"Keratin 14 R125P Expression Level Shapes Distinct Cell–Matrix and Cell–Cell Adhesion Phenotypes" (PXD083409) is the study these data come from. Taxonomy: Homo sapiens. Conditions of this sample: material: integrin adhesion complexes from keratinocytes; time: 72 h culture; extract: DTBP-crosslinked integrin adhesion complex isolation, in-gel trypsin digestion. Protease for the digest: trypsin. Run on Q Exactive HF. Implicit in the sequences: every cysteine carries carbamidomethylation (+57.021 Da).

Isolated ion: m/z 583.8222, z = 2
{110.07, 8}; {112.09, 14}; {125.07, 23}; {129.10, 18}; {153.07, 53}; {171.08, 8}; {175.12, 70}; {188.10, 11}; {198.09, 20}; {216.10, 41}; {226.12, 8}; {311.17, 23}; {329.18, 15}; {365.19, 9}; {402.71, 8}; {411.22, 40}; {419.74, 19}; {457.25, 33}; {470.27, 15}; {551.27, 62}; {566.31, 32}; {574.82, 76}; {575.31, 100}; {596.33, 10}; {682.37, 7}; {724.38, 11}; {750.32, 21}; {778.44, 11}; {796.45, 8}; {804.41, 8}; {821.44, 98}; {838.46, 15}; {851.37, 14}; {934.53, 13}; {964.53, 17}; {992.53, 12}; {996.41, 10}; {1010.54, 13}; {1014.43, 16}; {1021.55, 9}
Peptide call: QSLPQRPNAR, probability 0.75
Precursor neutral mass: 1165.630 Da
Labelled peaks:
112.09	R-NH3 immonium
175.12	y1
188.10	a2
198.09	b2-H2O
216.10	b2
226.12	internal-PQ
311.17	b3-H2O
329.18	b3
411.22	y7-NH3²⁺
419.74	y7²⁺
457.25	y4
574.82	precursor-H2O²⁺
575.31	precursor-NH3²⁺
596.33	y5-NH3
724.38	y6-NH3
821.44	y7-NH3
838.46	y7
934.53	y8-NH3
964.53	a9
992.53	b9
1021.55	y9-NH3